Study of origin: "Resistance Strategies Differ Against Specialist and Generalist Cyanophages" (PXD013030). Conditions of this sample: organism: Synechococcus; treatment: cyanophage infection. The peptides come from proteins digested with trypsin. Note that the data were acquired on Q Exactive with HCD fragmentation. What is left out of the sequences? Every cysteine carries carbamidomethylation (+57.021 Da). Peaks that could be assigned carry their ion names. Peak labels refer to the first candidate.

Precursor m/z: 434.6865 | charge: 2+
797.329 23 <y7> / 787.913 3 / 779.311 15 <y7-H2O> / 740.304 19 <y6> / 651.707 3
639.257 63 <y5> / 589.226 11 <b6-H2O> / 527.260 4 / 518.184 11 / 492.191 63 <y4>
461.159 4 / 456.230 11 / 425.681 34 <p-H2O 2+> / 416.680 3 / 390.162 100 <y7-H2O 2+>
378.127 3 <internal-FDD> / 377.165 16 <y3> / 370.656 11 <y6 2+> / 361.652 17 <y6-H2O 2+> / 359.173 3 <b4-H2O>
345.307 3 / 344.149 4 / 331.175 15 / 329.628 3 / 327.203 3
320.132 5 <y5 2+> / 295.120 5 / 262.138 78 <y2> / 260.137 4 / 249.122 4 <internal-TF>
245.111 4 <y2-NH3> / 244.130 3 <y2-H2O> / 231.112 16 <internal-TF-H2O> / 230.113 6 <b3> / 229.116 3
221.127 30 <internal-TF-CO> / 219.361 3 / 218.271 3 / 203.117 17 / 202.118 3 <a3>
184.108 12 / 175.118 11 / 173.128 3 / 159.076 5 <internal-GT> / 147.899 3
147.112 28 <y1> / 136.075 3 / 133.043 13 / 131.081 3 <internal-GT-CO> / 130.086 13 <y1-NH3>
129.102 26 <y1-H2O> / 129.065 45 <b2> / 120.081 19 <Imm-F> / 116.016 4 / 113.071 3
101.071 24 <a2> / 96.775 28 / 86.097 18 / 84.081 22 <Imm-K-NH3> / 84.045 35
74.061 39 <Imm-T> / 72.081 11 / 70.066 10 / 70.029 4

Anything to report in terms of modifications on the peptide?
The answer is no.

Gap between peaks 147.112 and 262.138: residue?
With a residue mass of 115.027, aspartate (D) matches the gap of 115.026.

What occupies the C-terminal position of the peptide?
Residue: lysine (K).

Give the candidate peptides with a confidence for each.
AGTFDDDK (99%)

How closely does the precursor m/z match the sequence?
m/z calculated: 434.6878. Resulting error: -3.0 ppm.